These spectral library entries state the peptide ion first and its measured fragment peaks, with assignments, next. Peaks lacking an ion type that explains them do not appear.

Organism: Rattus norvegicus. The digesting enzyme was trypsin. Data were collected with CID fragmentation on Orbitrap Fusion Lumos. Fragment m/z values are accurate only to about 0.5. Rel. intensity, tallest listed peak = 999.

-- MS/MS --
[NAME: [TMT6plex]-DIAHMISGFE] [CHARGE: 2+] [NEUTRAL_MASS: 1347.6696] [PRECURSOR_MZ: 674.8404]
#m/z | Rel. Int. | annotation
295.16 | 89 | y2
399.21 | 500 | b5^2+
439.08 | 171 | y4
455.79 | 445 | b6^2+
499.19 | 486 | b7^2+
527.73 | 746 | b8^2+
529.25 | 238 | b3
552.27 | 125 | y5
601.28 | 999 | b9^2+
665.99 | 836 | prec-H2O^2+
797.34 | 371 | b5
910.47 | 568 | b6
997.40 | 76 | b7
P(correct): 99%

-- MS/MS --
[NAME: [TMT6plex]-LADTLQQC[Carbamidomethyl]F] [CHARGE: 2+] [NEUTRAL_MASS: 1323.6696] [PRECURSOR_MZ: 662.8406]
#m/z | Rel. Int. | annotation
326.12 | 472 | y2
454.15 | 382 | y3
529.25 | 91 | b3
565.19 | 79 | y4-NH3
582.19 | 340 | y4
583.11 | 87 | y4 iso1
653.79 | 549 | prec-H2O^2+
695.29 | 80 | y5
743.47 | 504 | b5
796.36 | 106 | y6
871.49 | 986 | b6
999.56 | 999 | b7
1000.69 | 59 | b7 iso1
P(correct): 99%

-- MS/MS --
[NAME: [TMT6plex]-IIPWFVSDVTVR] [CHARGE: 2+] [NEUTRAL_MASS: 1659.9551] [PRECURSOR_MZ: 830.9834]
#m/z | Rel. Int. | annotation
343.19 | 227 | b1
456.33 | 326 | b2
474.27 | 241 | y4
775.46 | 129 | y7
822.10 | 221 | prec-H2O^2+
1187.69 | 358 | b8
1205.61 | 999 | y10
1318.75 | 240 | y11
P(correct): 98%

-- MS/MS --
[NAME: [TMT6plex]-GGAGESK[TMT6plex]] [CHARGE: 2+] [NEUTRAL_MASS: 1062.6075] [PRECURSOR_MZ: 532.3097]
#m/z | Rel. Int. | annotation
287.25 | 64 | b1
344.12 | 108 | b2
376.16 | 220 | y1
387.22 | 74 | a3
415.22 | 187 | b3
463.26 | 712 | y2
472.28 | 158 | b4
523.25 | 999 | prec-H2O^2+
592.40 | 74 | y3
601.29 | 638 | b5
602.32 | 67 | b5 iso1
631.24 | 444 | y4-H2O
649.30 | 288 | y4
660.31 | 56 | a6
688.30 | 122 | b6
720.42 | 151 | y5
777.37 | 131 | y6
P(correct): 98%

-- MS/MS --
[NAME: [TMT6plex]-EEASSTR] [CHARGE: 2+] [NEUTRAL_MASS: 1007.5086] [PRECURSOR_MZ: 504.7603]
#m/z | Rel. Int. | annotation
175.18 | 185 | y1
276.19 | 46 | y2
359.19 | 162 | b1
450.20 | 86 | y4
460.26 | 86 | a2
495.79 | 999 | prec-H2O^2+
521.26 | 291 | y5
559.22 | 140 | b3
628.28 | 39 | b4-H2O
646.31 | 191 | b4
650.34 | 199 | y6
715.32 | 154 | b5-H2O
733.39 | 217 | b5
816.33 | 122 | b6-H2O
834.41 | 266 | b6
P(correct): 99%

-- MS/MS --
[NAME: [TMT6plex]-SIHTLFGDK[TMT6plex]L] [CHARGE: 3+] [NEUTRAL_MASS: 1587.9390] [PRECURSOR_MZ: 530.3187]
#m/z | Rel. Int. | annotation
325.76 | 216 | b4-H2O^2+
334.74 | 207 | b4^2+
382.29 | 197 | b5-H2O^2+
391.22 | 284 | b5^2+
430.17 | 22 | b2
461.20 | 31 | y6^2+
464.83 | 205 | b6^2+
486.61 | 586 | b9^3+
489.29 | 88 | y2
493.31 | 94 | b7^2+
512.05 | 131 | y7^2+
524.37 | 999 | prec-H2O^3+
550.86 | 89 | b8^2+
567.27 | 54 | b3
604.34 | 67 | y3
605.34 | 15 | y3 iso1
661.30 | 227 | y4
662.25 | 57 | y4 iso1
781.46 | 21 | b5
808.44 | 290 | y5
809.45 | 63 | y5 iso1
921.49 | 24 | y6
P(correct): 90%
Other candidates: [TMT6plex]-SLHTLFGDK[TMT6plex]L (10%)